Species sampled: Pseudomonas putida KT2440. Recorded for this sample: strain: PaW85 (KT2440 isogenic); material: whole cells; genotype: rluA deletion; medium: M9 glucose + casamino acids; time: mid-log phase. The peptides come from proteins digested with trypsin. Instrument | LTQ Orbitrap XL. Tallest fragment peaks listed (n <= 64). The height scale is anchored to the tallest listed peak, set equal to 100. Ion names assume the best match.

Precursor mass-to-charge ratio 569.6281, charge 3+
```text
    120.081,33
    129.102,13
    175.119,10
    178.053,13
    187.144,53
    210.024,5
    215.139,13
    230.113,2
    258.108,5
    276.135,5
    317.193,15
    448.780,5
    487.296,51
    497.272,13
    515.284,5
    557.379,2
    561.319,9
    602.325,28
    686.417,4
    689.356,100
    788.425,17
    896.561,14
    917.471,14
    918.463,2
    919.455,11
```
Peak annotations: {"y1 +R": 175.119, "y3 +AA": 317.193, "y5 +GL": 487.296, "y6 +D": 602.325, "y7 +S": 689.356, "y8 +V": 788.425, "y9 +E": 917.471, "b2 +TI": 215.139, "b5 +QTA": 515.284, "b8 +FQE": 919.455, "b5-H2O": 497.272, "a2": 187.144, "internal QT": 230.113, "internal QE": 258.108, "internal FQ": 276.135, "F immonium": 120.081}
Leading candidate: TIQTAFQEVSDGLAAR
Posterior probability: 0.99
Modified residues: none
Theoretical neutral mass: 1705.8635 Da
Mass error: -0.6 ppm
Protein's organism: Pseudomonas putida
Residues the ladder does not order: T1-I2, Q3-A5, F6-Q7, G12-L13